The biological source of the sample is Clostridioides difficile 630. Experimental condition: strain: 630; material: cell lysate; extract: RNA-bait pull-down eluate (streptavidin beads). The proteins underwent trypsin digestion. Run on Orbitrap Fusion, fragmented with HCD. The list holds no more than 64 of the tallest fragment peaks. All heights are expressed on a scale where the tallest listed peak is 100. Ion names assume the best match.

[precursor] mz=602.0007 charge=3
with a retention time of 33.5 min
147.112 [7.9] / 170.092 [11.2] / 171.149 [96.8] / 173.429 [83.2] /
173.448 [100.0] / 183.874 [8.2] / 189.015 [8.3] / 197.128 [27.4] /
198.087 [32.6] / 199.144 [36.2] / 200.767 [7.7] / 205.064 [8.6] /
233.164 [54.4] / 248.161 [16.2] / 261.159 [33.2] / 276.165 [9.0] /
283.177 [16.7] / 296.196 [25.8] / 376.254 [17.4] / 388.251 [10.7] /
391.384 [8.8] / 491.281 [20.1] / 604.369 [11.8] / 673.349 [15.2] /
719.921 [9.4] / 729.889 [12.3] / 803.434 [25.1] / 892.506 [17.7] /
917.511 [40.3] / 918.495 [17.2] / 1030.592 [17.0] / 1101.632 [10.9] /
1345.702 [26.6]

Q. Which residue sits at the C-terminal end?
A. K (lysine).

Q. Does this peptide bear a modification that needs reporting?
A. No, nothing to report.

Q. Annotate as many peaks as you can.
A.
- 171.149: a2
- 233.164: internal FL-CO
- 917.511: y8
- 199.144: b2
- 261.159: internal FL
- 1345.702: y12
- 803.434: y14 2+
- 491.281: y4
- 376.254: y3
- 1030.592: y9
- 248.161: y2
- 673.349: y12 2+
- 729.889: y13 2+
- 604.369: y5
- 1101.632: y10
- 147.112: y1

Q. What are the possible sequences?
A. VVFLEDALNQAIDKTK (prob. 99%)

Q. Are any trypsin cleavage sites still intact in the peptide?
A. missed=1; after K14.

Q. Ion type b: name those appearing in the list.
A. b2.